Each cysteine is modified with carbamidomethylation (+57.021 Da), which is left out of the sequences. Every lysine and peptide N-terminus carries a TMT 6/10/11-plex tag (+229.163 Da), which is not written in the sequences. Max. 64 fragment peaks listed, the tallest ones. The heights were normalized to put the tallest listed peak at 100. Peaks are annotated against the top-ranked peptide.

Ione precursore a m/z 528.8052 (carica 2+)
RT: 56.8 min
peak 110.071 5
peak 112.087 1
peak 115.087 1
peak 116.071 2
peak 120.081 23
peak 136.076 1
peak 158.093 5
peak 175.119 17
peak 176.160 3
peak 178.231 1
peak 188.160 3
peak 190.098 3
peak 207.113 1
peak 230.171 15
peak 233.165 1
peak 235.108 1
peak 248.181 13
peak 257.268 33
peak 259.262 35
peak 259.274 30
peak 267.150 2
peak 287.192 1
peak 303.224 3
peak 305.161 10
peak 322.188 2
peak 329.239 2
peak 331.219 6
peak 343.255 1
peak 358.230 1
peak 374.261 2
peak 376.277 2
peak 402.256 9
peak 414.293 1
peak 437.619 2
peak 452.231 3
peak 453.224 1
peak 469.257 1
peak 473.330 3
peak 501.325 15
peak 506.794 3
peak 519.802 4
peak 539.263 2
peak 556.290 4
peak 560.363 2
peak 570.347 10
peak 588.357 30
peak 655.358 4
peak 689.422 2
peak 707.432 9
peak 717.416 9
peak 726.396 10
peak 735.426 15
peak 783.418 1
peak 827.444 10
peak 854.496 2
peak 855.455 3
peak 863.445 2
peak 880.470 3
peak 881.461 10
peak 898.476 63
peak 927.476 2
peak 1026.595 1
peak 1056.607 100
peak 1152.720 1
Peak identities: 1056.61 = p, 588.36 = b4, 120.08 = Imm-F, 175.12 = y1, 501.33 = b3, 230.17 = intact tag, 735.43 = b5, 570.35 = b4-18, 726.40 = y6, 305.16 = y2-17, 402.26 = b2, 707.43 = a5, 717.42 = b5-18, 331.22 = b1, 158.09 = y1-17, 556.29 = y4, 655.36 = y5, 519.80 = p-18^2+, 473.33 = a3, 303.22 = a1, 452.23 = y3-17, 539.26 = y4-17, 322.19 = y2, 560.36 = a4, 374.26 = a2, 112.09 = Imm-R-17, 469.26 = y3
Candidate peptides:
  TAVSFFR (0.99)
Formula: C47[13C]4H78N11[15N]O12; Calculated mass: 1055.5967 Da; Bonds covered: 6 of 6; Observed mass: 1055.596 Da

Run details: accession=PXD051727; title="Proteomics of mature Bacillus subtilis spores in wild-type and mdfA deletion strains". The biological material was derived from Bacillus subtilis PY79. Sample details: strain: PY79; material: mature spores; extract: high pH reversed-phase peptide fraction; fraction: 7. Proteolysis: trypsin. Acquired on Orbitrap Fusion.